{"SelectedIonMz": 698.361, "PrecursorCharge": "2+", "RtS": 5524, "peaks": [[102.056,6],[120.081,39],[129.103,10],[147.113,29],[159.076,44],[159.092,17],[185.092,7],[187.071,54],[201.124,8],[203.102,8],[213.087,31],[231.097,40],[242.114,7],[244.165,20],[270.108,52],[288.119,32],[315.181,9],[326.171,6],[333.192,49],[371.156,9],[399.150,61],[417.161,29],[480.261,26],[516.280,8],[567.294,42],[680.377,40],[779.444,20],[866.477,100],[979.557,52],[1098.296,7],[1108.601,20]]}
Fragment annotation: immonium E at 102.056, immonium F at 120.081, y1-H2O at 129.103, y1 at 147.113, a2 at 159.076, immonium W at 159.092, b2 at 187.071, IS internal at 201.124, TE-CO internal at 203.102, TE-H2O internal at 213.087, TE internal at 231.097, b3-H2O at 270.108, b3 at 288.119, y2-H2O at 315.181, y2 at 333.192, b4-H2O at 399.150, b4 at 417.161, y3 at 480.261, y4 at 567.294, y5 at 680.377, y6 at 779.444, y7 at 866.477, y8 at 979.557, y9 at 1108.601
Best match: DATEISVLSFWK - 0.99
Modifications: none
Elemental formula: C65H98N14O20
Calculated mass: 1394.7082 Da
Intensity explained: 93%
Cleavages seen: 10 of 11
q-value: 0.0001
Taxon: Mus musculus
Precursor neutral mass: 1394.707 Da
Order not fixed by the main ion series: D1-A2

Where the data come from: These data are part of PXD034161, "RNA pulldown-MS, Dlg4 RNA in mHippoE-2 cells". The sample under study is from Mus musculus. Enzyme: trypsin. Acquired on Q Exactive HF.